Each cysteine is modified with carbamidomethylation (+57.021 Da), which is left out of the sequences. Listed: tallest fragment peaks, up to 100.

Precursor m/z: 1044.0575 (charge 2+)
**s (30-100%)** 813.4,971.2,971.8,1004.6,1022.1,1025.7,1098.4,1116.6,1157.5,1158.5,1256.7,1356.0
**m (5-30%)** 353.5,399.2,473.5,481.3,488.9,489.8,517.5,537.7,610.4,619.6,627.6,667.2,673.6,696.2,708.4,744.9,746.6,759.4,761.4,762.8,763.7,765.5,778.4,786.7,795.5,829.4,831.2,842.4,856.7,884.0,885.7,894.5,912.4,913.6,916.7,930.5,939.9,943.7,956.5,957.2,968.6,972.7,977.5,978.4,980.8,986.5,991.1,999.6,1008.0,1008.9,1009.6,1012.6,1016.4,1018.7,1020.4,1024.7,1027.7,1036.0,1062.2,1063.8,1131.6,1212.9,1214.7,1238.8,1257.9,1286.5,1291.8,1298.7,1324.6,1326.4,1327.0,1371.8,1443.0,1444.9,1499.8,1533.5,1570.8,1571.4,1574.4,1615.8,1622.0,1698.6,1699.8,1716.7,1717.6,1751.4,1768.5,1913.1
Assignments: 761.4 (y7), 813.4 (b10-H2O), 831.2 (b10), 842.4 (y17 2+), 912.4 (b11-H2O), 930.5 (b11), 971.8 (y20 2+ or y9), 1098.4 (b13-H2O), 1116.6 (b13), 1157.5 (y11), 1158.5 (y11 isotope), 1256.7 (y12), 1298.7 (a15), 1356.0 (y13), 1499.8 (y15), 1570.8 (y16), 1615.8 (b18), 1716.7 (b19), 1717.6 (b19 isotope), 1913.1 (b21)
Leading candidate: SGASTLAGSVVDAPISTTTPVR
Confidence: near certain, 99%
Chemical formula: C88H151N25O33; Calculated monoisotopic mass: 2086.0906 Da; Error: +4.7 ppm; Share of listed intensity explained: 32%; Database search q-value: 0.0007; Organism: Serendipita vermifera; Stretches of unproven order: S1-T5, G8-S9, D12-A13, P14-I15, S16-T18, P20-V21

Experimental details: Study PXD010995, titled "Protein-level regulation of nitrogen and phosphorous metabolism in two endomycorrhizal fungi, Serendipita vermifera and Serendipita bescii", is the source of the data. The sample was taken from Serendipita vermifera MAFF 305830. Sample details: method: 2D LC-MS/MS, LTQ Orbitrap. Enzymatic digestion was performed using trypsin. Fragments were measured at unit resolution, so match them within 0.5 m/z.